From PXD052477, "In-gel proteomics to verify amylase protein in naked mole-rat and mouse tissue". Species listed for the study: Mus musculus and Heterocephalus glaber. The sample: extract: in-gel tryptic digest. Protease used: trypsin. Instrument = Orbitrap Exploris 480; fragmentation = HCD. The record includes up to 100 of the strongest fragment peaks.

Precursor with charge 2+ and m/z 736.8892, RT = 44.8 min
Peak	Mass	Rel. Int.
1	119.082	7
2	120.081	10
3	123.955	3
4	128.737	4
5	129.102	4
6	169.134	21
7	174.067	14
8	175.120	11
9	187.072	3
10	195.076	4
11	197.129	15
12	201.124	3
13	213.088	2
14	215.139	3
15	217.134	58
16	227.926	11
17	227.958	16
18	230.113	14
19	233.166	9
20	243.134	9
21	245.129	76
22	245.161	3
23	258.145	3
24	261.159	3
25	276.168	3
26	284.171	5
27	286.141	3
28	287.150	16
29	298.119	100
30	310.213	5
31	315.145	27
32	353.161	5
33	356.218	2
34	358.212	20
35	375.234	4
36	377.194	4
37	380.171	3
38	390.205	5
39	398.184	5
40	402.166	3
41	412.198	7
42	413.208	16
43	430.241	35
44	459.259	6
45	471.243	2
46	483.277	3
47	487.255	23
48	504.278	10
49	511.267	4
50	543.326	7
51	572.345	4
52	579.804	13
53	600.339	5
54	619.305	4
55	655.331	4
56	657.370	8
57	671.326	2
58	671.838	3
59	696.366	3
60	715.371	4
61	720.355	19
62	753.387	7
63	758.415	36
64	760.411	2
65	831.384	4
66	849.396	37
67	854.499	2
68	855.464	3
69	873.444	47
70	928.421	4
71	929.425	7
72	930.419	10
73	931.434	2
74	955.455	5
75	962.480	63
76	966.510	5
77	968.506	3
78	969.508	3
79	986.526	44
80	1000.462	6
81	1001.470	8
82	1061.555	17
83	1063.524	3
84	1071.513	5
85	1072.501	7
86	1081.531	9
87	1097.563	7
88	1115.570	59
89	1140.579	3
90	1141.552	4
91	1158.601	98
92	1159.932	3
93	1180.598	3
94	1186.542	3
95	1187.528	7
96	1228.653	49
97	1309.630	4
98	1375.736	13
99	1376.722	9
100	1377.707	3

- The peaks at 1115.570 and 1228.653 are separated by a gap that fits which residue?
  The spacing comes out at 113.083. That corresponds to leucine or isoleucine (L/I), residue mass 113.084.

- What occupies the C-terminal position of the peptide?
  Arginine, written R.

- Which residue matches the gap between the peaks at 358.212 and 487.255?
  The step is 129.043; glutamate (E) has residue mass 129.043 and matches it.

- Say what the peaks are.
  175.120 y1 +R, 430.241 y4 +PAS, 543.326 y5 +L, 657.370 y6 +N, 758.415 y7 +T, 873.444 y8 +D, 986.526 y9 +L, 1115.570 y10 +E, 1228.653 y11 +I, 245.129 b2 +PF, 358.212 b3 +I, 487.255 b4 +E, 600.339 b5 +L, 715.371 b6 +D, 969.508 y9-NH3, 1097.563 y10-H2O, 217.134 a2, 459.259 a4, 572.345 a5, 215.139 internal IE-CO, 233.166 internal FI-CO, 243.134 internal IE, 261.159 internal FI, 356.218 internal IEL, 390.205 internal FIE, 471.243 internal IELD, 120.081 imm. F

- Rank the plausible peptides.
  PFIELDTNLPASR (prob. 99%)

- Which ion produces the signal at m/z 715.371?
  Assignment for m/z 715.371: b6, i.e. the first 6 residues (PFIELD), charge 1+.

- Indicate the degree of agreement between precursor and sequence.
  The m/z should be 736.8908 in theory, so the error is -2.2 ppm.

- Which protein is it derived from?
  D-dopachrome decarboxylase (GW7_02134, G5AWY5, Heterocephalus glaber), residues 149 to 161; number of other genes with the same peptide: 1.